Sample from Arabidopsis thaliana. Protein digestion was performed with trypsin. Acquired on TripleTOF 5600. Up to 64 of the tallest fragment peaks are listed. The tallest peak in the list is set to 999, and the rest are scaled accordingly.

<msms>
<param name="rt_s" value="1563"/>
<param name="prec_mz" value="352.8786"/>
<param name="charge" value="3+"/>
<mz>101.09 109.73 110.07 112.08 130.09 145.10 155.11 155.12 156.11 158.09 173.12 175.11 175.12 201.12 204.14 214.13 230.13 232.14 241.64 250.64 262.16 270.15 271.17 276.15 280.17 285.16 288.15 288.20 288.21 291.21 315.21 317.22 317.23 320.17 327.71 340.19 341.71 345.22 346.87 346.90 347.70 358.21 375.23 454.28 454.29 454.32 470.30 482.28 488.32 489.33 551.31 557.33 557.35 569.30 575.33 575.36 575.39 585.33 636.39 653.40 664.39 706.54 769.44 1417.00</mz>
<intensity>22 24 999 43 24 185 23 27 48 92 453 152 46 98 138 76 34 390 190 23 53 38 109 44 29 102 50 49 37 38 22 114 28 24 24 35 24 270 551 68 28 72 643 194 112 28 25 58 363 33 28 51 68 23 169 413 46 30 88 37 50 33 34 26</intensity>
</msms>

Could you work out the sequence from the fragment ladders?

The neutral mass calculated from the precursor m/z 352.8786 and charge 3+ is 1055.614 Da.

y ions: C-terminus first, starting mass water plus a proton (19.018):
y1 175.12: +156.10 = R
y2 288.21: +113.09 = L/I
y3 375.23: +87.02 = S
y4 488.32: +113.09 = L/I
y5 575.36: +87.04 = S
Step from the final y ion to the whole peptide (MH+): 481.26 = residues left unassigned

Take a proton (1.007) as the start and read the b series from the N-terminus:
b2 345.22: +344.21 = a gap (could be L/I + S, or T + V, after taking off the terminal +144.10, in either order)
b3 482.28: +137.06 = H
b? 769.44: +287.16 = a gap (could be M + R, in either order)
From the last b ion to the whole peptide (MH+ - H2O): 269.17 = a gap (could be L/I + R, in either order)

Reading, N- to C-terminus: [344.21 Da]HSLSLR (unresolved stretches are given as masses). Leu and Ile weigh the same, so both are written L.

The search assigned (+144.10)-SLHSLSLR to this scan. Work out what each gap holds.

344.21 = (+144.10)-SL (calculated 344.218)
Whole peptide: calculated 1055.621 Da, measured 1055.614.

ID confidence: confident, 99%
Fragment ions: 175.12 [y1+], 241.64 [b3++], 276.15 [b4-H2O++], 285.16 [b4++], 288.21 [y2+], 317.23 [a2+], 341.71 [b5++], 345.22 [b2+], 346.87 [parent-H2O+++], 347.70 [y6-H2O++], 358.21 [y3-NH3+], 375.23 [y3+], 454.29 [a3+], 470.30 [y4-H2O+], 482.28 [b3+], 488.32 [y4+], 551.31 [b4-H2O+], 557.33 [y5-H2O+], 575.36 [y5+], 664.39 [b5-H2O+], 769.44 [b6+]